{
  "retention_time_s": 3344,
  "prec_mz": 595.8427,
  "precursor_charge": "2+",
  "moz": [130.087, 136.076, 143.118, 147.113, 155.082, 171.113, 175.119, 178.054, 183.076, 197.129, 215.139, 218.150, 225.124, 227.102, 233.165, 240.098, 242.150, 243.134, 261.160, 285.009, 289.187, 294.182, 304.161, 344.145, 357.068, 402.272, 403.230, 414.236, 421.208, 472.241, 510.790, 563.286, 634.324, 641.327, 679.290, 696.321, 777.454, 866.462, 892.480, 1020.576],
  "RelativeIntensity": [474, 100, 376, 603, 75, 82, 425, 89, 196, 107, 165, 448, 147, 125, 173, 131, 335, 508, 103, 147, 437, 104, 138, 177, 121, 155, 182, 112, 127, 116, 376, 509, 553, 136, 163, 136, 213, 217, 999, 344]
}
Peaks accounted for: 147.113 -> y1 +K | 218.150 -> y2 +A | 289.187 -> y3 +A | 402.272 -> y4 +L | 777.454 -> y7 +DLF | 892.480 -> y8 +D | 1020.576 -> y9 +K | 510.790 -> y9 2+ | 171.113 -> b2 +GL | 414.236 -> b4 +KD | 130.087 -> y1-NH3 | 143.118 -> a2 | 233.165 -> LF-CO internal | 261.160 -> LF internal | 344.145 -> DDL internal | 472.241 -> LKDD internal
Best match: GLKDDLFLAAK, 0.99
Modified residues: none
Chemical formula: C55H91N13O16
Calculated monoisotopic mass: 1189.6707 Da
Explained intensity: 51%
Bond coverage: 7 of 10
From protein: Histone-lysine N-methyltransferase Smyd1 (Smyd1, P97443)
Protein's organism: Mus musculus
Order taken from the database: G1-L2, D5-F7

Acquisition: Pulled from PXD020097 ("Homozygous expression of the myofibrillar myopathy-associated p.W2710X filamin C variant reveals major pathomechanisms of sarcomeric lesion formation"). Sample from Mus musculus. Sample conditions: material: soleus muscle fiber sarcoplasm, laser-microdissected; extract: tryptic digest. enzyme=trypsin. Instrument | Q Exactive.